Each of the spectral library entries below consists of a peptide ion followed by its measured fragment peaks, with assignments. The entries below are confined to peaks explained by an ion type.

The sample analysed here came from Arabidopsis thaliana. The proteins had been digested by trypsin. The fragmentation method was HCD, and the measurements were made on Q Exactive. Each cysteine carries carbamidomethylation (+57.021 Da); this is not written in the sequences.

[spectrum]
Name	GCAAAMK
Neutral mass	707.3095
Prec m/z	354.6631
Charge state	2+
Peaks
104.05(26) = immonium M
129.10(100) = y1-H2O
130.09(52) = y1-NH3
133.04(19) = immonium C(cam)
147.11(98) = y1
190.06(16) = a2
214.12(76) = internal AAA
218.06(23) = b2
260.14(10) = y2-H2O
278.15(63) = y2
289.10(5) = b3
303.11(9) = internal CAA
349.19(34) = y3
420.23(31) = y4
491.27(42) = y5
Confidence: 98%

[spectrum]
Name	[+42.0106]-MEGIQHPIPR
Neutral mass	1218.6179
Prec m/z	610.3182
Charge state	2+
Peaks
101.07(3) = immonium Q
102.06(11) = immonium E
104.05(8) = immonium M
110.07(15) = immonium H
143.12(5) = internal GI-CO
146.06(14) = a1
169.06(3) = internal EG-H2O
171.11(3) = internal GI
174.06(18) = b1
175.12(8) = y1
183.15(3) = internal PI-CO
187.07(9) = internal EG
211.15(3) = internal PI
255.15(14) = y2-NH3
272.17(32) = y2
299.17(3) = internal GIQ
303.10(19) = b2
310.19(11) = y5++
360.12(60) = b3
365.71(5) = y6-NH3++
385.26(5) = y3
428.21(3) = internal EGIQ
473.21(15) = b4
482.31(100) = y4
514.79(5) = y9-H2O++
523.79(9) = y9++
601.81(3) = precursor-NH3++
602.34(2) = y5-NH3
619.37(44) = y5
710.33(4) = a6
738.33(8) = b6
747.43(38) = y6
860.51(7) = y7
917.53(20) = y8
1046.58(13) = y9
Confidence: 99%